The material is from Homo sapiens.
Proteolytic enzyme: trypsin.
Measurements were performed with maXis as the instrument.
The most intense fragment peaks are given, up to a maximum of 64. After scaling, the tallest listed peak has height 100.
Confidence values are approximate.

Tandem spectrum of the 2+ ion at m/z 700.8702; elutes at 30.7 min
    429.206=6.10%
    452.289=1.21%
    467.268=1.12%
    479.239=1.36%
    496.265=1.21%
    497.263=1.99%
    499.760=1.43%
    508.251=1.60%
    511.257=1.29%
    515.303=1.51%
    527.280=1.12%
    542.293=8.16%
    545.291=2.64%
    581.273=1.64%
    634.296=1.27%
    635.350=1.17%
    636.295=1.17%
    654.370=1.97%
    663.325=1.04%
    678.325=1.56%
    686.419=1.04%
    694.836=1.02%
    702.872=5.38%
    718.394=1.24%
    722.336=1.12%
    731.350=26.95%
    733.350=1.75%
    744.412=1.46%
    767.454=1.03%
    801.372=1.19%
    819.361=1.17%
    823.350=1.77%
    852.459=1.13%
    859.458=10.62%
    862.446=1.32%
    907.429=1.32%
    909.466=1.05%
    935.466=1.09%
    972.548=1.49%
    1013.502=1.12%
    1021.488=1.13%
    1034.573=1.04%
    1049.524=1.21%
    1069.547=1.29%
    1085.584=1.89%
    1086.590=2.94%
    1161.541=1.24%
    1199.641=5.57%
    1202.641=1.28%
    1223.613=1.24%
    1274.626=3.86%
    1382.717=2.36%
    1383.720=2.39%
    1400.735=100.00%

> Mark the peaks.
634.296 y5, 731.350 y6, 859.458 y7, 972.548 y8, 1086.590 y9, 1199.641 y10, 429.206 b4, 542.293 b5, 767.454 b7, 1069.547 y9-17, 1400.735 precursor

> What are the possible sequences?
* SNLNLKPGEC[+57.0215]LR (confidence 0.99)